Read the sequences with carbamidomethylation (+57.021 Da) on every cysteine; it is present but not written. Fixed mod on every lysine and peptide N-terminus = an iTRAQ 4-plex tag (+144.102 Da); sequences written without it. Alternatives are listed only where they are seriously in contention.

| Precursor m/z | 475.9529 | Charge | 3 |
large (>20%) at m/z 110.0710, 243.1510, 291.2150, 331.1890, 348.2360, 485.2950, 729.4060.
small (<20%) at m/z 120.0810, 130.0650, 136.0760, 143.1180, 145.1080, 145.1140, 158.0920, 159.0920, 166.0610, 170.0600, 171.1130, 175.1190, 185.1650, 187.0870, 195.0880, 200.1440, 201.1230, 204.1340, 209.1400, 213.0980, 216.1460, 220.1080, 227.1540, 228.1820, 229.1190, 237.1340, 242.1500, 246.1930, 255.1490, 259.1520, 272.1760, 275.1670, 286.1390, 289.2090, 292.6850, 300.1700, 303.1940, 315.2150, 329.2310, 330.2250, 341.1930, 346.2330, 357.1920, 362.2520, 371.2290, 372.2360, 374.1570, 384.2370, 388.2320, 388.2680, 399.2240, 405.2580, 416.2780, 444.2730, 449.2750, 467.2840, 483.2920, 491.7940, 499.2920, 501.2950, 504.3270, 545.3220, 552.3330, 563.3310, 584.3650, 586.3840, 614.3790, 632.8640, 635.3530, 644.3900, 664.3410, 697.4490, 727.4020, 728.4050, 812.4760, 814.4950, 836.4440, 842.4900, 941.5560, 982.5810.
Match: WIGLDLVHGK - 0.99
Modified residues: only the fixed ones
Theoretical neutral mass: 1424.8384 Da
Matched intensity: 81%
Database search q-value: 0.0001
Protein: T-complex protein 1 subunit alpha (Tcp1, P11983)
Taxon: Mus musculus
Neutral mass: 1424.837 Da
Order not fixed by the main ion series: none
Fragment matches: immonium H = 110.07; IG-CO internal = 143.12; cleaved tag = 145.11; immonium W = 159.09; IG internal = 171.11; HG internal = 195.09; LD-CO internal = 201.12; VH-CO internal = 209.14; LD internal = 229.12; VH internal = 237.13; y3(2+) = 243.15; GLD internal = 286.14; y1 = 291.22; y4(2+) = 292.69; a1 = 303.19; y2-H2O = 330.23; b1 = 331.19; y2 = 348.24; IGLD internal = 399.22; a2 = 416.28; b2 = 444.27; y3-H2O = 467.28; y3 = 485.30; y8(2+) = 491.79; b3 = 501.30; y4 = 584.37; a4 = 586.38; b4 = 614.38; y5 = 697.45; b5 = 729.41; y6 = 812.48; a6 = 814.50; b6 = 842.49; b7 = 941.56; y8 = 982.58

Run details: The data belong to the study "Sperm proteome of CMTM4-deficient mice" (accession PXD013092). Source species: Mus musculus. Sample details: material: sperm; itraq mix: Cmtm4 knockout and wild type. The protease here was trypsin. Instrument = Q Exactive.